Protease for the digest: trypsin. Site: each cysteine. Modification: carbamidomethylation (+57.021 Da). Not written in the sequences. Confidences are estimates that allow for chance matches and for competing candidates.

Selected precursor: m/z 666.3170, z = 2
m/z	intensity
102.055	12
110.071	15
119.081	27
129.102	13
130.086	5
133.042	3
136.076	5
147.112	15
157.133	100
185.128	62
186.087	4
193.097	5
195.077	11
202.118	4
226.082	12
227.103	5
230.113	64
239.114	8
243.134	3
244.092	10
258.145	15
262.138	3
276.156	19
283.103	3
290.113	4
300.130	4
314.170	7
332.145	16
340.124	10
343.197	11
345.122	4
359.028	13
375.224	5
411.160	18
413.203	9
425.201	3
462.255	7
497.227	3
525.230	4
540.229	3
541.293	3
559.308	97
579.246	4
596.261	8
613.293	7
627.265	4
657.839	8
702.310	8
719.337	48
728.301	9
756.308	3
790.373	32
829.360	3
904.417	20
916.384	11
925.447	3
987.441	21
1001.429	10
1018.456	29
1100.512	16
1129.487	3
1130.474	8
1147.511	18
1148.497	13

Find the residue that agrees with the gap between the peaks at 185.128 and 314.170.
The observed gap, 129.042, agrees with the residue mass of glutamate (E), 129.043.

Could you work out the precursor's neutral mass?
1330.619 Da, calculated as (m/z − 1.00728) × 2.

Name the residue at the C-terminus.
Lysine, i.e. K.

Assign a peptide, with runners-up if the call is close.
ALENNACPSVEK (confident, 99%)

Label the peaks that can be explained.
147.112 y1+ +K, 276.156 y2+ +E, 375.224 y3+ +V, 462.255 y4+ +S, 559.308 y5+ +P, 719.337 y6+ +C, 790.373 y7+ +A, 904.417 y8+ +N, 1018.456 y9+ +N, 1147.511 y10+ +E, 185.128 b2+ +AL, 314.170 b3+ +E, 613.293 b6+ +NNA, 129.102 y1-H2O+, 130.086 y1-NH3+, 258.145 y2-H2O+, 541.293 y5-H2O+, 702.310 y6-NH3+, 1001.429 y9-NH3+, 1129.487 y10-H2O+, 1130.474 y10-NH3+, 525.230 b5-NH3+, 596.261 b6-NH3+, 157.133 a2+, 186.087 internal-NA, 226.082 internal-EN-H2O, 243.134 internal-LE, 244.092 internal-EN, 300.130 internal-NNA, 345.122 internal-CPS, 413.203 internal-PSVE, 102.055 imm. E, 133.042 imm. C(cam)

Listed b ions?
b2, b3 and b6.

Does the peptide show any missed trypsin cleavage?
Missed sites: 0.

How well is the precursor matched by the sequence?
A theoretical m/z of 666.3166 puts the error at +0.5 ppm.